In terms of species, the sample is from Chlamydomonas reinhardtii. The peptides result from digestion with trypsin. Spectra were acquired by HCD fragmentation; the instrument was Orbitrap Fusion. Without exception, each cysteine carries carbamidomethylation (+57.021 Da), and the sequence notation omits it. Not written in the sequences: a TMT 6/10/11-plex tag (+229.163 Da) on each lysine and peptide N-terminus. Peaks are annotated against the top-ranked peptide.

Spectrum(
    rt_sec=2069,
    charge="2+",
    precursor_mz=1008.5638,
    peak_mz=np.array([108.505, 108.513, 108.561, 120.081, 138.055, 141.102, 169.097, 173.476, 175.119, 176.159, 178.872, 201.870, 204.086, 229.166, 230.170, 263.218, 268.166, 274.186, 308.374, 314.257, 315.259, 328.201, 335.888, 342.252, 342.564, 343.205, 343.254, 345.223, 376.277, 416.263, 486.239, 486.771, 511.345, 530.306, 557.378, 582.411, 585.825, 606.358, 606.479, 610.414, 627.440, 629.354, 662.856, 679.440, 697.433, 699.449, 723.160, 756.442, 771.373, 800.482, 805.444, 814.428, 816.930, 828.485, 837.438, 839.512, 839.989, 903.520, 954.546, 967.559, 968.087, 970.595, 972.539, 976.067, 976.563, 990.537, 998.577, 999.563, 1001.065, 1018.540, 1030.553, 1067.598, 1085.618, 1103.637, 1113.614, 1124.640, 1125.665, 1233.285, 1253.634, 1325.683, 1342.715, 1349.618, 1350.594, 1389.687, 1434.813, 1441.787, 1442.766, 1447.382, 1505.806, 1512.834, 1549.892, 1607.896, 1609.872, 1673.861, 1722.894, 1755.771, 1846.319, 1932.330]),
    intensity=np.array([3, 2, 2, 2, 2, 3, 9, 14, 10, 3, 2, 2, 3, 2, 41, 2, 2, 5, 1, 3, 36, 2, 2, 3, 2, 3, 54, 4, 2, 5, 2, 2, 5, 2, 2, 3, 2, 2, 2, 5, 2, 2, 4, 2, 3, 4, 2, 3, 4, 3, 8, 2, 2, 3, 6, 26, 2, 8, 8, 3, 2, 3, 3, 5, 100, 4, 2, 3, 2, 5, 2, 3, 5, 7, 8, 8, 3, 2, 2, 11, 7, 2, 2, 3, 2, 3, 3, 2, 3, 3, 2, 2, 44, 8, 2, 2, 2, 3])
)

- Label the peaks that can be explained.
  175.119	y1
230.170	intact tag
268.166	int. PAV
315.259	a1
343.254	b1
511.345	b3
557.378	y5
585.825	y12-H2O^2
610.414	b4
699.449	y7
800.482	a5
805.444	y16-CH4SO^2
828.485	b5
837.438	y16^2
839.512	y9-CH4SO
903.520	y9
970.595	a7
976.563	parent-CH4SO^2
998.577	b7
999.563	parent-H2O^2
1018.540	y10
1085.618	a8
1113.614	b8
1124.640	y12-CH4SO
1342.715	y13-CH4SO
1389.687	y13-NH3
1441.787	y14-CH4SO
1609.872	y16-CH4SO
1673.861	y16

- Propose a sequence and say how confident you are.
  IPAVW(diox)GIDGM(ox)AAAVVLR 0.90

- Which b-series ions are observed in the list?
  b1, b3, b4, b5, b7 and b8.

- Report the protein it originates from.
  Pherophorin domain-containing protein (CHLRE_09g389050v5, A0A2K3DDN3), residues 1694 to 1710; the same sequence is also encoded elsewhere (other genes: 1).